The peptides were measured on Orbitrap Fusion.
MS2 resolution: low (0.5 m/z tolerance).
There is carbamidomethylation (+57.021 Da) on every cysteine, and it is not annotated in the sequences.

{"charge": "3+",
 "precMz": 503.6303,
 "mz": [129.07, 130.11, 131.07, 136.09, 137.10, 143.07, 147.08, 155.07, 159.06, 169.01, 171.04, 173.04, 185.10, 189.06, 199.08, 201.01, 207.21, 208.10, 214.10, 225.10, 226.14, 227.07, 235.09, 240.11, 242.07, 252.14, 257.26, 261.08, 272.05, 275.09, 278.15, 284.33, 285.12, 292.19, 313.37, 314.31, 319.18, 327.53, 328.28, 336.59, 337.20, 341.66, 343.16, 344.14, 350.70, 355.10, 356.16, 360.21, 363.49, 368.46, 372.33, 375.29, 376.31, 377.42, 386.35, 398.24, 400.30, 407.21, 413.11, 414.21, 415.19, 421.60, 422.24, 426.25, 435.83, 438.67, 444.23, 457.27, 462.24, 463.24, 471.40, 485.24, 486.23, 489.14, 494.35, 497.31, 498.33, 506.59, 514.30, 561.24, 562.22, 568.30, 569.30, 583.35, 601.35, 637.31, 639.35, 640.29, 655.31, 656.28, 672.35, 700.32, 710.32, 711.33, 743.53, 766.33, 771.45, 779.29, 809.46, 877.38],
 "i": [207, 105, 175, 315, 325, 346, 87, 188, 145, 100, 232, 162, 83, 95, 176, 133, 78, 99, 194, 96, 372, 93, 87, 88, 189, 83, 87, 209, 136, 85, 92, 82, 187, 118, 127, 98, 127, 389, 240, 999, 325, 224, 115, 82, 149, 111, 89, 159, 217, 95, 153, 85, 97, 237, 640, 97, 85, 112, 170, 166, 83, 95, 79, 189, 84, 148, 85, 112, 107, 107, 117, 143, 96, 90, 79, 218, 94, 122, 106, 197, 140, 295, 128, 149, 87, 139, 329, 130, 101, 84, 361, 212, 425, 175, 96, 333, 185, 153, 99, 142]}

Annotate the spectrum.
137.10 -> y1-18; 155.07 -> y1; 207.21 -> b2-17; 208.10 -> y2-18; 226.14 -> y2; 337.20 -> y3-18; 343.16 -> b3-17; 355.10 -> y3; 360.21 -> b3; 400.30 -> b8^2+; 426.25 -> y4; 435.83 -> b9^2+; 457.27 -> b4; 471.40 -> b10^2+; 497.31 -> y5; 514.30 -> b5; 568.30 -> y6; 569.30 -> y6 isotope; 583.35 -> b6-18; 601.35 -> b6; 639.35 -> y7; 640.29 -> y7 isotope; 700.32 -> b7; 710.32 -> y8; 711.33 -> y8 isotope; 809.46 -> y9

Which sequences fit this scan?
GR(+10.01)K(+8.01)PGSVVAAAAAEAK(+8.01), confident

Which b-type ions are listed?
b3, b4, b5, b6, b7, b8, b9 and b10.